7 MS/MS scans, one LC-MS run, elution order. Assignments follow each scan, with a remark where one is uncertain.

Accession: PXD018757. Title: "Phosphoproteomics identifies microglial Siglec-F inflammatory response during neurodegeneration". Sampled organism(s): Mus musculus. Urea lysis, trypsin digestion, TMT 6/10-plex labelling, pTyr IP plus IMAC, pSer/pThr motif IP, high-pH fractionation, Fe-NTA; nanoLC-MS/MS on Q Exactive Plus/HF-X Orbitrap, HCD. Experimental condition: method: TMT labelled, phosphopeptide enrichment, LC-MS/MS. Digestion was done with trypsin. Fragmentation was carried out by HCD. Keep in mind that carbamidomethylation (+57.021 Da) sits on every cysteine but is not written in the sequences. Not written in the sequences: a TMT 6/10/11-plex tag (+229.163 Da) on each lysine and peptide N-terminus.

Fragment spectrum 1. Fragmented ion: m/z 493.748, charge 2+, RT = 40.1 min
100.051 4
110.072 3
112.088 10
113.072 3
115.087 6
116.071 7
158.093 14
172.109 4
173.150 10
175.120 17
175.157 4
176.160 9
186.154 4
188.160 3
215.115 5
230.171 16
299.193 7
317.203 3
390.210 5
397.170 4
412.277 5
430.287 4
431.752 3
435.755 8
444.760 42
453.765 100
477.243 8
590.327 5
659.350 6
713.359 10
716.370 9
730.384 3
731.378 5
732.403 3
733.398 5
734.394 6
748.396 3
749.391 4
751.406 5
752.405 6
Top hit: S[+79.9663]ISASGR
ID confidence: 0.40
Other contenders: S[+79.9663]LSGTGR (0.40)
Neutral mass: 985.481 Da
Peak assignments (best match):
| m/z | ion |
|---|---|
| 112.088 | R-NH3 immonium |
| 158.093 | y1-NH3 |
| 175.120 | y1 |
| 215.115 | y2-NH3 |
| 230.171 | tag ion |
| 390.210 | y4 |
| 397.170 | b1 |
| 412.277 | b2-H3PO4 |
| 444.760 | precursor-H3PO4++ |
| 477.243 | y5 |
| 590.327 | y6 |

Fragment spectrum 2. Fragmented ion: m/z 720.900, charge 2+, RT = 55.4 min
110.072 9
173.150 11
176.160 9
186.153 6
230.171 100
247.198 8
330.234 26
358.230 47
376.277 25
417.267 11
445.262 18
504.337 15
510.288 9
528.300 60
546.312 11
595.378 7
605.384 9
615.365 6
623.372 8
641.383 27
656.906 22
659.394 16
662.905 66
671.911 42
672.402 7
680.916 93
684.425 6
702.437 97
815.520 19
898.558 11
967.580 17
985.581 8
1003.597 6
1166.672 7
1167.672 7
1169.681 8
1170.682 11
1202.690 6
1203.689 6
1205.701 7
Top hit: QST[+79.9663]LPTQK
ID confidence: 0.98
Other contenders: none in contention
Modified residues: phosphorylation on T3 | From protein: Connector enhancer of kinase suppressor of ras 2 (Cnksr2, Q80YA9) | Species: Mus musculus | Neutral mass: 1439.785 Da | Order not fixed by the main ion series: none
Peak assignments:
| m/z | ion |
|---|---|
| 230.171 | tag ion |
| 330.234 | a1 |
| 358.230 | b1 |
| 376.277 | y1 |
| 417.267 | a2 |
| 445.262 | b2 |
| 504.337 | y2 |
| 528.300 | b3-H3PO4 |
| 605.384 | y3 |
| 641.383 | b4-H3PO4 |
| 671.911 | precursor-H3PO4++ |
| 684.425 | y4-H2O |
| 702.437 | y4 |
| 815.520 | y5 |
| 898.558 | y6-H3PO4 |

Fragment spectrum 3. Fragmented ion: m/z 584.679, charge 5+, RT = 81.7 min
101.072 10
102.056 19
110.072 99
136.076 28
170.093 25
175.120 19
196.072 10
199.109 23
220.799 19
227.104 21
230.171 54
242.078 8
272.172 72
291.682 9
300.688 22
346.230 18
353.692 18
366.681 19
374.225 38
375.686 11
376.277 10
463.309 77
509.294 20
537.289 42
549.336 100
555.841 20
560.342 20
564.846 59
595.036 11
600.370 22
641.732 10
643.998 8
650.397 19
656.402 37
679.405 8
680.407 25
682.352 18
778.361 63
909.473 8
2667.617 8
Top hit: GSYGS[+79.9663]DPEEEEYRQQLAAHSK
ID confidence: 0.90
Other contenders: none in contention
Modified residues: phosphorylation on S5 | From protein: Tight junction protein 2 (Tjp2, Q9Z0U1) | Species: Mus musculus | Neutral mass: 2918.359 Da | Order not fixed by the main ion series: G1-S2, G4-E8, E9-A18
Peak assignments:
| m/z | ion |
|---|---|
| 101.072 | Q immonium |
| 102.056 | E immonium |
| 110.072 | H immonium |
| 136.076 | Y immonium |
| 199.109 | internal PE-CO |
| 227.104 | internal PE |
| 230.171 | tag ion |
| 291.682 | y3-H2O++ |
| 300.688 | y3++ |
| 346.230 | a2 |
| 374.225 | b2 |
| 376.277 | y1 |
| 463.309 | y2 |
| 509.294 | a3 |
| 537.289 | b3 |
| 600.370 | y3 |
| 778.361 | b6-H3PO4 |
| 909.473 | y13++ |

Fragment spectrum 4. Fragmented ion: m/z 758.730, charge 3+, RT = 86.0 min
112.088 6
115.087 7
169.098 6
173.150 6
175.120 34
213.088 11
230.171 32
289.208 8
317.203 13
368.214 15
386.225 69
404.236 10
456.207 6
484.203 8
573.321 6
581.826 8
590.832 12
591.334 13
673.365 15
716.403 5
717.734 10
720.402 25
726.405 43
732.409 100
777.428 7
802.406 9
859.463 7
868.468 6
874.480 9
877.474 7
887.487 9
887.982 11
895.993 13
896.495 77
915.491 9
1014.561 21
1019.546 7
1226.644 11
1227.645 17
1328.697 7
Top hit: SS[+79.9663]PPLRTPDVLESSGPAVR
ID confidence: 0.85
Other contenders: none in contention
Modified residues: phosphorylation on S2 | From protein: Ribosomal protein S6 kinase alpha-4 (Rps6ka4, Q9Z2B9) | Species: Mus musculus | Neutral mass: 2273.168 Da | Order not fixed by the main ion series: P3-T7, P8-D9, S13-V18
Peak assignments:
| m/z | ion |
|---|---|
| 112.088 | R-NH3 immonium |
| 175.120 | y1 |
| 230.171 | tag ion |
| 289.208 | a1 |
| 317.203 | b1 |
| 386.225 | b2-H3PO4 |
| 456.207 | a2 |
| 484.203 | b2 |
| 581.826 | b9-H3PO4++ |
| 673.365 | y7 |
| 802.406 | y8 |
| 887.487 | y17-NH3++ |
| 887.982 | y17-NH3++ 13C |
| 895.993 | y17++ |
| 915.491 | y9 |
| 1014.561 | y10 |
| 1226.644 | y12 |
| 1227.645 | y12 13C |

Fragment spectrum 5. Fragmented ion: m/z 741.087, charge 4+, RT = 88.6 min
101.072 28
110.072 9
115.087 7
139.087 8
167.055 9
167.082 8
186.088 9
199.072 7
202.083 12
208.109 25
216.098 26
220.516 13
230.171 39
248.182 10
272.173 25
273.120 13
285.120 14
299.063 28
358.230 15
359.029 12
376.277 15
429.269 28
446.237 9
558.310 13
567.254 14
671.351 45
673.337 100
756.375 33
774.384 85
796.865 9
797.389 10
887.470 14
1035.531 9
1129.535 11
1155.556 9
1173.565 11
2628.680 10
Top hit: QAEDTISNASSQLSS[+79.9663]PPTS[+79.9663]PQSSPR
ID confidence: 0.40
Other contenders: QAEDTIS[+79.9663]NASSQLSSPPTS[+79.9663]PQSSPR (0.10); QAEDTISNASSQLS[+79.9663]SPPTS[+79.9663]PQSSPR (0.10); QAEDTISNASS[+79.9663]QLSSPPTS[+79.9663]PQSSPR (0.10)
Neutral mass: 2960.319 Da
Peak assignments (best match):
| m/z | ion |
|---|---|
| 101.072 | Q immonium |
| 186.088 | internal NA |
| 202.083 | internal SN |
| 216.098 | internal SQ |
| 230.171 | tag ion |
| 272.173 | y2 |
| 273.120 | internal SNA |
| 358.230 | b1 |
| 429.269 | b2 |
| 446.237 | y4 |
| 558.310 | b3 |
| 567.254 | y10++ |
| 671.351 | y6 |
| 673.337 | b4 |
| 756.375 | b5-H2O |
| 774.384 | b5 |
| 887.470 | b6 |
| 1035.531 | y10-H3PO4 |

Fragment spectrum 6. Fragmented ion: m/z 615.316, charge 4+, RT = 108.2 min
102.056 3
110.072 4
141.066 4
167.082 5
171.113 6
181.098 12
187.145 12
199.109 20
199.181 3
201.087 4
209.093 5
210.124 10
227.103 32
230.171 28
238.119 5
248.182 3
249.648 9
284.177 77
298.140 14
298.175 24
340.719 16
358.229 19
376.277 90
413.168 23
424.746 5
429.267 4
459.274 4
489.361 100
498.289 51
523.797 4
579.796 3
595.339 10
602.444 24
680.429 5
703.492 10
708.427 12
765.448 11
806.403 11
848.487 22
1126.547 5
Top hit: QAS[+79.9663]PLGT[+79.9663]PTPEADTTLLK
ID confidence: 0.75
Other contenders: QAS[+79.9663]PLGTPT[+79.9663]PEADTTLLK (0.20)
From protein: GTP-binding protein REM 2 (Rem2, Q8VEL9) | Species: Mus musculus | Neutral mass: 2457.235 Da
Peak assignments (best match):
| m/z | ion |
|---|---|
| 102.056 | E immonium |
| 171.113 | internal LG |
| 181.098 | internal PT-H2O |
| 199.109 | internal PT |
| 201.087 | internal EA |
| 209.093 | internal PE-H2O |
| 227.103 | internal PE |
| 230.171 | tag ion |
| 298.140 | internal PEA |
| 358.229 | b1 |
| 376.277 | y1 |
| 413.168 | internal PEAD |
| 429.267 | b2 |
| 489.361 | y2 |
| 498.289 | b3-H3PO4 |
| 595.339 | b4-H3PO4 |
| 602.444 | y3 |
| 703.492 | y4 |
| 708.427 | b5-H3PO4 |
| 765.448 | b6-H3PO4 |
| 806.403 | b5 |

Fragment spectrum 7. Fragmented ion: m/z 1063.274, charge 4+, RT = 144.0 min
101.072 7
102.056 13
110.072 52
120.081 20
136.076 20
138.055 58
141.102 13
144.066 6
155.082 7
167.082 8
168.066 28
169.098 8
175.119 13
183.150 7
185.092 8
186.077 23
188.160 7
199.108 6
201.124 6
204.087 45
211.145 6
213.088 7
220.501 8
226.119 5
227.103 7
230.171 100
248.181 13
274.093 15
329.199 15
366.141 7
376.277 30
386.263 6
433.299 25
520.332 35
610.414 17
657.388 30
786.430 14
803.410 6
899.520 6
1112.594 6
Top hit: TTSTS[+79.9663]NPSSPAPDWYKDFVTDTDAEVLEHSGK
ID confidence: 0.15
Other contenders: TTS[+79.9663]TSNPSSPAPDWYKDFVTDTDAEVLEHSGK (0.10); TTSTSNPSS[+79.9663]PAPDWYKDFVTDTDAEVLEHSGK (0.10); TT[+79.9663]STSNPSSPAPDWYKDFVTDTDAEVLEHSGK (0.10)
Neutral mass: 4249.067 Da
Peak assignments (best match):
| m/z | ion |
|---|---|
| 102.056 | E immonium |
| 110.072 | H immonium |
| 120.081 | F immonium |
| 136.076 | Y immonium |
| 230.171 | tag ion |
| 329.199 | y4++ |
| 376.277 | y1 |
| 433.299 | y2 |
| 520.332 | y3 |
| 657.388 | y4 |
| 786.430 | y5 |
| 803.410 | b6-H3PO4 |
| 899.520 | y6 |